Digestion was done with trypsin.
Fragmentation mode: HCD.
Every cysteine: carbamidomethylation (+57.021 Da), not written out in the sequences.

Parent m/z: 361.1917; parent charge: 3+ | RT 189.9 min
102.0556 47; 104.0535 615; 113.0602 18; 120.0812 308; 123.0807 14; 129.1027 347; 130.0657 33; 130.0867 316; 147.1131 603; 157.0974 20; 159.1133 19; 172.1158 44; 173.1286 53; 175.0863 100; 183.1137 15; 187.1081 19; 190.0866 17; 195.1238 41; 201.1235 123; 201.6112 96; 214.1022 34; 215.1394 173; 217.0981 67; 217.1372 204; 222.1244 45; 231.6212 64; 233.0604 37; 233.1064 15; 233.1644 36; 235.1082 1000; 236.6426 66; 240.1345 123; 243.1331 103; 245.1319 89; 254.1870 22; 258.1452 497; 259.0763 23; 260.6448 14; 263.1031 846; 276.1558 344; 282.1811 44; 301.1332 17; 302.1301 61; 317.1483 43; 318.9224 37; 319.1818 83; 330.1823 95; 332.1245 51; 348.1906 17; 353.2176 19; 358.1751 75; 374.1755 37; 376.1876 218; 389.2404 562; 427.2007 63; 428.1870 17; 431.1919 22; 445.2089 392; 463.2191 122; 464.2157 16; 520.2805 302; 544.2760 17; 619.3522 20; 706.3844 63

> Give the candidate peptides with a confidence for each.
DFLSVMLEK
Probability: 99%

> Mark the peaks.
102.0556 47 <E immonium>; 104.0535 615 <M immonium>; 113.0602 18 <?>; 120.0812 308 <F immonium>; 123.0807 14 <?>; 129.1027 347 <y1-H2O+>; 130.0657 33 <?>; 130.0867 316 <y1-NH3+>; 147.1131 603 <y1+>; 157.0974 20 <?>; 159.1133 19 <int(SV-CO)>; 172.1158 44 <?>; 173.1286 53 <int(LS-CO)>; 175.0863 100 <?>; 183.1137 15 <int(LS-H2O)>; 187.1081 19 <int(SV)>; 190.0866 17 <?>; 195.1238 41 <y3++>; 201.1235 123 <int(LS)>; 201.6112 96 <?>; 214.1022 34 <?>; 215.1394 173 <int(LE-CO)>; 217.0981 67 <?>; 217.1372 204 <int(ML-CO)>; 222.1244 45 <?>; 231.6212 64 <?>; 233.0604 37 <?>; 233.1064 15 <?>; 233.1644 36 <?>; 235.1082 1000 <a2+>; 236.6426 66 <?>; 240.1345 123 <?>; 243.1331 103 <int(LE)>; 245.1319 89 <int(ML)>; 254.1870 22 <?>; 258.1452 497 <y2-H2O+>; 259.0763 23 <?>; 260.6448 14 <y4++>; 263.1031 846 <b2+>; 276.1558 344 <y2+>; 282.1811 44 <?>; 301.1332 17 <?>; 302.1301 61 <?>; 317.1483 43 <?>; 318.9224 37 <?>; 319.1818 83 <?>; 330.1823 95 <?>; 332.1245 51 <?>; 348.1906 17 <a3+>; 353.2176 19 <?>; 358.1751 75 <b3-H2O+>; 374.1755 37 <int(MLE)>; 376.1876 218 <b3+>; 389.2404 562 <y3+>; 427.2007 63 <?>; 428.1870 17 <?>; 431.1919 22 <?>; 445.2089 392 <b4-H2O+>; 463.2191 122 <b4+>; 464.2157 16 <?>; 520.2805 302 <y4+>; 544.2760 17 <b5-H2O+>; 619.3522 20 <y5+>; 706.3844 63 <y6+>

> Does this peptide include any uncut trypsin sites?
It has none.

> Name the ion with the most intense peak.
What appears at m/z 235.1082 is a2+, namely the first 2 residues (DF), charge 1+, minus CO.

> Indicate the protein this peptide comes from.
Glutathione S-transferase kappa 1 (GSTK1, Q9Y2Q3), residues 86 to 94.

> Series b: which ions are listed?
b2, b3 and b4.